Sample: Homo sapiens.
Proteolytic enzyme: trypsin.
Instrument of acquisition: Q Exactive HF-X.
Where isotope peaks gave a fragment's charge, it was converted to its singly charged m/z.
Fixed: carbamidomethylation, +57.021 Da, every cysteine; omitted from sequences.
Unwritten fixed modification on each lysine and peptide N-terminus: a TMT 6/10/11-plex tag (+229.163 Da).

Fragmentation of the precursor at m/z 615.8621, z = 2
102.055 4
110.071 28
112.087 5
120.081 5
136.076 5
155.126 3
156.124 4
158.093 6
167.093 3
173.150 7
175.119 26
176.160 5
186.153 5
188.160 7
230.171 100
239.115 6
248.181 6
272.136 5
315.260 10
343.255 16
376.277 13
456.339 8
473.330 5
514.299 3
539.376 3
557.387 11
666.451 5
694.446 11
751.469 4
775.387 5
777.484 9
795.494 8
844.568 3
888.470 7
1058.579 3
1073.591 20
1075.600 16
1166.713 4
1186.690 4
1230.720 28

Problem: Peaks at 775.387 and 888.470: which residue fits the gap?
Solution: Gap: 113.083 | Match: leucine or isoleucine (L/I) | Residue mass: 113.084

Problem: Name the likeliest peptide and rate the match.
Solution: LLTHTFNR
Probability: 0.99
Competing matches: none close

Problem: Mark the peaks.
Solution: 110.071 = immonium H, 112.087 = immonium R-NH3, 120.081 = immonium F, 158.093 = y1-NH3, 175.119 = y1, 230.171 = intact tag, 272.136 = y2-NH3, 315.260 = a1, 343.255 = b1, 456.339 = b2, 539.376 = b3-H2O, 557.387 = b3, 666.451 = a4, 694.446 = b4, 775.387 = y6, 777.484 = b5-H2O, 795.494 = b5, 888.470 = y7, 1230.720 = precursor